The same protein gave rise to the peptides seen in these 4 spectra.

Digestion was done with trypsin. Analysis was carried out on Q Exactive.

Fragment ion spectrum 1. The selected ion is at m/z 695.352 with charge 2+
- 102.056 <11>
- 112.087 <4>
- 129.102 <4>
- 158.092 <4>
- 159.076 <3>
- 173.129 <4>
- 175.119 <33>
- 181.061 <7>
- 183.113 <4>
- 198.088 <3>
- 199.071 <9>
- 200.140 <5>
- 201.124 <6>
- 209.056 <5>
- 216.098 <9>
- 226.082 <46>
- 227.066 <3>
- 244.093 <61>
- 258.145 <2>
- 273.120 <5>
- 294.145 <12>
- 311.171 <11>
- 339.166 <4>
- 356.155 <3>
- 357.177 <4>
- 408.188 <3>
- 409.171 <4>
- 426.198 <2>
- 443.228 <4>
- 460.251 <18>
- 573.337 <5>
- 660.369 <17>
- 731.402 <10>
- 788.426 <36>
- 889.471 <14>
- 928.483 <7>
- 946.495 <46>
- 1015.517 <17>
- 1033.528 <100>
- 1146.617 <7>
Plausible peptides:
1) ENISGTGASIGLDR (prob. 99%)
Labelled peaks: a_1 = 102.056, R-NH3 immonium = 112.087, y_1-NH3 = 158.092, GT internal = 159.076, IS-CO internal = 173.129, y_1 = 175.119, IS-H2O internal = 183.113, IS internal = 201.124, a_2 = 216.098, b_2-H2O = 226.082, b_2-NH3 = 227.066, b_2 = 244.093, ISG internal = 258.145, y_2-NH3 = 273.120, b_3-H2O = 339.166, b_3 = 357.177, b_4-H2O = 426.198, y_4-NH3 = 443.228, y_4 = 460.251, y_5 = 573.337, y_6 = 660.369, y_7 = 731.402, y_8 = 788.426, y_9 = 889.471, y_10-H2O = 928.483, y_10 = 946.495, y_11-H2O = 1015.517, y_11 = 1033.528, y_12 = 1146.617

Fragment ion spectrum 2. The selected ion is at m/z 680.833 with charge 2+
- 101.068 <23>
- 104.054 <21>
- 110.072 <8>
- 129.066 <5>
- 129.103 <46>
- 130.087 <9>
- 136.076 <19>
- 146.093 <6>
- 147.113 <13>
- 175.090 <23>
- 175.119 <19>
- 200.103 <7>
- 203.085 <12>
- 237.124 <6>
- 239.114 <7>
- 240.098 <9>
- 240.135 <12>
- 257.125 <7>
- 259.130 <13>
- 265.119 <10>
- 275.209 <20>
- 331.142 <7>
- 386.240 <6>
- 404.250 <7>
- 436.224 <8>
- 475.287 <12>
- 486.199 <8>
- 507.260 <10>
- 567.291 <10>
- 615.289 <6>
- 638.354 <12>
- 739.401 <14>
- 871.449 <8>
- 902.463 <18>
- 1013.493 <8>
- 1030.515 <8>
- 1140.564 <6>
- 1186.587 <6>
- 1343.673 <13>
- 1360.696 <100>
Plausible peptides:
1) MAQQYTYAEKK (prob. 99%)
Labelled peaks: M immonium = 104.054, y_1-H2O = 129.103, y_1-NH3 = 130.087, Y immonium = 136.076, y_1 = 147.113, a_2 = 175.090, AQ internal = 200.103, b_2 = 203.085, YT-CO internal = 237.124, QQ internal = 257.125, YT internal = 265.119, y_2 = 275.209, b_3 = 331.142, y_3-H2O = 386.240, y_3 = 404.250, y_4 = 475.287, y_5 = 638.354, y_6 = 739.401, y_7 = 902.463, y_8-NH3 = 1013.493, y_8 = 1030.515, y_9-H2O = 1140.564

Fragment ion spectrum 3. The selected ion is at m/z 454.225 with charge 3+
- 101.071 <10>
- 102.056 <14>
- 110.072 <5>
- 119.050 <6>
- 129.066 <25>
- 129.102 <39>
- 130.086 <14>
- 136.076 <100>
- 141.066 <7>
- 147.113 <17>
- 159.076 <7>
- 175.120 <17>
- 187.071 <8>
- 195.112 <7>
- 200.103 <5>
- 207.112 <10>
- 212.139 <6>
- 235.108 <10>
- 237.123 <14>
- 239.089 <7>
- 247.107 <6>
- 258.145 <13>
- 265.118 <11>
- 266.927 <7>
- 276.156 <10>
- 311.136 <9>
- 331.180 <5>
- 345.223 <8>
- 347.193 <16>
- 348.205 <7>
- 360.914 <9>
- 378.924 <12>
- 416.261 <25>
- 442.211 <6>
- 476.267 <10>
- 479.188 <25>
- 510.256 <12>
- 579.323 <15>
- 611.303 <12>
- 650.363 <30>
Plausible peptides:
1) KMAQQYTYAEK (prob. 99%)
Labelled peaks: Q immonium = 101.071, E immonium = 102.056, y_1-H2O = 129.102, y_1-NH3 = 130.086, Y immonium = 136.076, y_1 = 147.113, y_2-H2O = 258.145, y_2 = 276.156, b_3 = 331.180, y_3 = 347.193, b_4-NH3 = 442.211, y_4 = 510.256, y_5 = 611.303
Apparently also in the isolation window: EQAYAAVR [z=2] - y_1 = 175.120, y_3 = 345.223, y_4 = 416.261, y_5 = 579.323, y_6 = 650.363

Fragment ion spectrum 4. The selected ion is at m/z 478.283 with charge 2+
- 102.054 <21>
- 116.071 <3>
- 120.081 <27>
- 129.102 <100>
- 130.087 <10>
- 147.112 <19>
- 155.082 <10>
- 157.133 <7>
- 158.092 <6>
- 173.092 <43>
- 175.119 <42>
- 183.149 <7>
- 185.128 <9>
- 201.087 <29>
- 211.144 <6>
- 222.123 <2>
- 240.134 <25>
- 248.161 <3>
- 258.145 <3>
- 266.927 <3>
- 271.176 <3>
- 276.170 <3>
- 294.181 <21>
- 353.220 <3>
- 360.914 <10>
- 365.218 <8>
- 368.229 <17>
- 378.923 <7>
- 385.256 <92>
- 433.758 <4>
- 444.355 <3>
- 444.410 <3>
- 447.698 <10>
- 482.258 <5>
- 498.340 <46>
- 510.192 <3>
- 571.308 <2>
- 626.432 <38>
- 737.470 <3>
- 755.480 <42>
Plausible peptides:
1) AEEKIPLR (prob. 99%)
Labelled peaks: E immonium = 102.054, y_1-NH3 = 158.092, a_2 = 173.092, y_1 = 175.119, IP-CO internal = 183.149, b_2 = 201.087, IP internal = 211.144, EK-H2O internal = 240.134, EK internal = 258.145, y_2-NH3 = 271.176, y_3-NH3 = 368.229, y_3 = 385.256, y_7-H2O^2 = 433.758, y_4 = 498.340, b_5 = 571.308, y_5 = 626.432, y_6-H2O = 737.470, y_6 = 755.480

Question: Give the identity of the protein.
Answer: Histidine--tRNA ligase (hisS, A0AAE6M688, Treponema phagedenis).

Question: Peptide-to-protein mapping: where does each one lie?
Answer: ENISGTGASIGLDR (316-329), KMAQQYTYAEK (384-394), MAQQYTYAEKK (385-395), AEEKIPLR (424-431).

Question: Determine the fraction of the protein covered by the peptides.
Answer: Of 442 residues, they cover 34 (8%).